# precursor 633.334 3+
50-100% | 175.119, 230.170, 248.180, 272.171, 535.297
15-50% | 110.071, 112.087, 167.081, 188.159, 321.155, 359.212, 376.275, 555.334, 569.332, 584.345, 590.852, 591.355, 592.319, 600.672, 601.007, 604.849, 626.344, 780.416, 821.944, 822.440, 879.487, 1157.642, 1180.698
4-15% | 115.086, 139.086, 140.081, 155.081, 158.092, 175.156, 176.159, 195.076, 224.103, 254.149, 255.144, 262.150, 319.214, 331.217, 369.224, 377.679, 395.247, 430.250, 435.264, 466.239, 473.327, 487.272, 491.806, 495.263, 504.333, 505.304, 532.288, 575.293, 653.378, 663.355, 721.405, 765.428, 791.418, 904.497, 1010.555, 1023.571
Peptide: [TMT6plex]-EAGRPGVLQAPPGS[Phospho]PR
Probability: 99%
Elemental formula: C76[13C]4H134N24[15N]O26P
Monoisotopic mass: 1896.9774 Da
Intensity explained: 51%
Bond coverage: 9 of 15
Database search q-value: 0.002
Protein match: Trinucleotide repeat-containing gene 18 protein (TNRC18, O15417)
Protein positions: 403-418
Organism: Homo sapiens
Measured neutral mass: 1896.980 Da
Order not shown by the fragments: R4-L8, P12-S14
Labelled peaks:
y1: 175.119
y2: 272.171
b1: 359.212
b2: 430.250
b3: 487.272
b8++: 505.304
b9++: 569.332
b10++: 604.849
b11++: 653.378
y1-NH3: 158.092
y2-NH3: 255.144
y5-H3PO4: 495.263
y6-H3PO4: 592.319
y7-H3PO4: 663.355
y8-H3PO4: 791.418
y9-H3PO4: 904.497
y12-H3PO4: 1157.642
b4-NH3: 626.344
b6-NH3: 780.416
b7-NH3: 879.487
b13-H2O++: 721.405
a1: 331.217
p-H3PO4+++: 600.672
internal PGV: 254.149
Imm-R-NH3: 112.087
cleaved tag: 230.170
p-H3PO4+++ isotope: 601.007

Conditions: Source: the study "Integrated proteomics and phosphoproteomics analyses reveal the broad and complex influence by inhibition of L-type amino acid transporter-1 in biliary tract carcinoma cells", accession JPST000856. organism=Homo sapiens. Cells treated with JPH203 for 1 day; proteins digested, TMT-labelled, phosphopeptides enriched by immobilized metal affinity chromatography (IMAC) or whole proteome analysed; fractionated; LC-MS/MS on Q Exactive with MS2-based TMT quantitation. Experimental condition: strain: KKU-213; material: biliary tract cancer cells; extract: IMAC phosphopeptide enrichment. For digestion, trypsin was used. The data come from Q Exactive.